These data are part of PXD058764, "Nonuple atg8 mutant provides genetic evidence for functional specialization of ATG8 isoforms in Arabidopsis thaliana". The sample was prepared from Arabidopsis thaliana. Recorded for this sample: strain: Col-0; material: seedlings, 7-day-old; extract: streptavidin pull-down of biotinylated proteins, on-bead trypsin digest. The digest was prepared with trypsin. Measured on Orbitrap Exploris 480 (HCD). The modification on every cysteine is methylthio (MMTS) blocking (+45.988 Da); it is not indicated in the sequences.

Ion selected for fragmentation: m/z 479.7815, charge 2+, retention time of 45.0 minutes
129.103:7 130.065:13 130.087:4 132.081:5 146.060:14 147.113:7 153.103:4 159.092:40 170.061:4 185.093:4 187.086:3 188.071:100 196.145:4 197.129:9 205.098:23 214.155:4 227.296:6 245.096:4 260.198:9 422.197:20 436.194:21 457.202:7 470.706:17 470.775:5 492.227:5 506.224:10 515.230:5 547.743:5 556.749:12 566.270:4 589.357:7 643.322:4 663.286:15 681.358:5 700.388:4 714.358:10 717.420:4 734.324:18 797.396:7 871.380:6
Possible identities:
1. QLQTVEIK: 90%
Modifications: none | Elemental formula: C42H75N11O14 | Calculated mass: 957.5495 Da | Error: -1.1 ppm | Explained intensity: 12% | Backbone bonds with an ion: 4 of 7 | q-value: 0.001 | Protein's organism: Arabidopsis thaliana | Neutral mass: 957.548 Da | Order taken from the database: Q1-L2, T4-E6
Marked peaks:
  129.103 y1-H2O+
  130.087 y1-NH3+
  147.113 y1+
  214.155 a2+
  260.198 y2+
  470.775 precursor-H2O++
  589.357 y5+
  681.358 b6-H2O+
  700.388 y6-NH3+
  717.420 y6+